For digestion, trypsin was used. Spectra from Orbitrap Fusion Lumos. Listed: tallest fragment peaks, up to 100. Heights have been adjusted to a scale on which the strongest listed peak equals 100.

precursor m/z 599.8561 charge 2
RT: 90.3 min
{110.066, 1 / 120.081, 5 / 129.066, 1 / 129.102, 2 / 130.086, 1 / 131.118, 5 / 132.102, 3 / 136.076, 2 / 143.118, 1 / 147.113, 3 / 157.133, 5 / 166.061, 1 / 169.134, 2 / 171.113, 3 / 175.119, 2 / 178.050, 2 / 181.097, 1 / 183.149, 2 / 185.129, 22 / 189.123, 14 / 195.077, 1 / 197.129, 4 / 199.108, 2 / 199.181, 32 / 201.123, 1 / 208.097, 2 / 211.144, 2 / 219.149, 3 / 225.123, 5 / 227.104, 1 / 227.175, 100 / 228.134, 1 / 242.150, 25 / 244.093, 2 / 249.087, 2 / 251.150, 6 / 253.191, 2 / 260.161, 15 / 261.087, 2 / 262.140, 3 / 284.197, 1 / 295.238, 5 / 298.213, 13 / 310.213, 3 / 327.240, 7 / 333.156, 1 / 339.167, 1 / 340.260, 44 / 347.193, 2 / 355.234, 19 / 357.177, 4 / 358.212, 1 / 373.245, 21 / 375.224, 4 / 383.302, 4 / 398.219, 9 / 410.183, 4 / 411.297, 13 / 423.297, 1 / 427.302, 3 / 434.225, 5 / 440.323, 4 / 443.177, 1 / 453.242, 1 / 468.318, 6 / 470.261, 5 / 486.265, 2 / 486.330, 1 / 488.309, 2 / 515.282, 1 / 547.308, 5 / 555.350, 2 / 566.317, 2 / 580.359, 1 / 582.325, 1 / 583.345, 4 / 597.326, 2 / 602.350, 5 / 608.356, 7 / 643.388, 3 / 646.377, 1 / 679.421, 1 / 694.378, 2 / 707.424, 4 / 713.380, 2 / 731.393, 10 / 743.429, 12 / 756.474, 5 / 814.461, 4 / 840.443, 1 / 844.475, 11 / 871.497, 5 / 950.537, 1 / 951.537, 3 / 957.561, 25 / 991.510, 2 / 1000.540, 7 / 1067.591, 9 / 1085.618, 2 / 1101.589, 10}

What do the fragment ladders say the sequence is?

The precursor at m/z 599.8561, charge 2+, has a neutral mass of 1197.698 Da.

y series, read from the C-terminus, beginning at water plus a proton (19.018):
y1 147.113: +128.095 = K
y2 262.140: +115.027 = D
y3 375.224: +113.084 = L/I
y4 488.309: +113.085 = L/I
y5 602.350: +114.041 = N
y6 731.393: +129.043 = E
y7 844.475: +113.082 = L/I
y8 957.561: +113.086 = L/I
y9 1085.618: +128.057 = Q
Subtracting the last y ion from MH+: 113.09 = L/I

From a start of one proton (1.007), the b ions read from the N-terminal end:
b2 242.150: +241.143 = possibly L/I + Q (order not shown)
b3 355.234: +113.084 = L/I
b4 468.318: +113.084 = L/I

The matching peptide is IQLIENLLDK; 1197.697 Da is its calculated mass. Telling L from I takes more than these masses.

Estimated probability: 0.99
Fragment annotation: 957.561 = y8, 242.150 = b2, 355.234 = b3, 844.475 = y7, 731.393 = y6, 327.240 = a3, 468.318 = b4, 470.261 = LIEN internal, 225.123 = b2-NH3, 602.350 = y5, 357.177 = IEN internal, 440.323 = a4, 375.224 = y3, 147.113 = y1, 262.140 = y2, 488.309 = y4, 129.102 = y1-H2O, 694.378 = b6-NH3, 1085.618 = y9, 713.380 = y6-H2O, 130.086 = y1-NH3, 339.167 = IEN-H2O internal